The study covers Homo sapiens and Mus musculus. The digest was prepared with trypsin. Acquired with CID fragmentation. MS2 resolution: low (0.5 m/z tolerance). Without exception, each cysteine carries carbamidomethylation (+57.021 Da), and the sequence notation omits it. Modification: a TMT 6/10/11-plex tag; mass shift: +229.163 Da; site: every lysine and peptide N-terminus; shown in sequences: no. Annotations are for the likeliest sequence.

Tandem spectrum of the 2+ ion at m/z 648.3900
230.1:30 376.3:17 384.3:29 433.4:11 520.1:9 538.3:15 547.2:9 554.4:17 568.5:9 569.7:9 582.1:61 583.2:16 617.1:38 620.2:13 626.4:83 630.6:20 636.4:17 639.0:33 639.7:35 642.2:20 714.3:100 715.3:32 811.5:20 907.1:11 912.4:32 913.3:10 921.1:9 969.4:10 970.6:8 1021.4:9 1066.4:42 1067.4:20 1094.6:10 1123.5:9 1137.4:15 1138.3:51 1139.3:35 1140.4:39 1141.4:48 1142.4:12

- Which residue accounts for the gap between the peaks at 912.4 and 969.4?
  Observed difference: 57.0. Matching residue: glycine (G). Residue mass: 57.0.

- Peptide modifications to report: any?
  No, none.

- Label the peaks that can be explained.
  y1 +K 376.3, y3 +GS 520.1, y4 +P 617.1, y5 +P 714.3, y7 +PT 912.4, y8 +G 969.4, b2 +PG 384.3, b4 +PT 582.1, precursor-18^2 639.7, b4 isotope 583.2, y5 isotope 715.3, y7 isotope 913.3

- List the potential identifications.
  1. PGPTPPGSK: 99%